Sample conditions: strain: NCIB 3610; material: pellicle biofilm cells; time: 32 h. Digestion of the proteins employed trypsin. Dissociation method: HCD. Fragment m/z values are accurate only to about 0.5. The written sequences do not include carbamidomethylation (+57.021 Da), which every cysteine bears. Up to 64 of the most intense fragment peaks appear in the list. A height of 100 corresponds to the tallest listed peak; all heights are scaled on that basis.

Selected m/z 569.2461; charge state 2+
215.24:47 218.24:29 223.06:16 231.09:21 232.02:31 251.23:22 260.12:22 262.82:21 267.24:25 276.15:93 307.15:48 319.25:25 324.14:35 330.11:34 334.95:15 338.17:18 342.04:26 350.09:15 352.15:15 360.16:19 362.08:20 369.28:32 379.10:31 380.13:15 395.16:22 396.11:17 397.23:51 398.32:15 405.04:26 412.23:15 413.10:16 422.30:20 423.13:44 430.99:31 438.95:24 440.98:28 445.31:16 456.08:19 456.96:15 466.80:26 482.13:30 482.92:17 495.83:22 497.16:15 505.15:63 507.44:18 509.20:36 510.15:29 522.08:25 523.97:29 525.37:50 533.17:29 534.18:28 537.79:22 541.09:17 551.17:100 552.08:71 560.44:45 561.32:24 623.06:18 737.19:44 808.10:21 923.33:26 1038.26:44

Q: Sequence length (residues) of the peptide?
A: 10 residues.

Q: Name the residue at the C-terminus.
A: The residue is lysine (K).

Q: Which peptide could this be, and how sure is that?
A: VDDANTCSQK, probability 99%

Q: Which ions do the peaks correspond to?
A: b2 215.24 | precursor-18^2 560.44 | y9 1038.26 | y6 737.19 | b3 330.11 | y6^2 369.28 | y8 923.33 | y4 522.08 | y7 808.10 | y3 362.08 | y5 623.06 | b5-18 497.16

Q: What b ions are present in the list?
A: b2 and b3.

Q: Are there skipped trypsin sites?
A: None.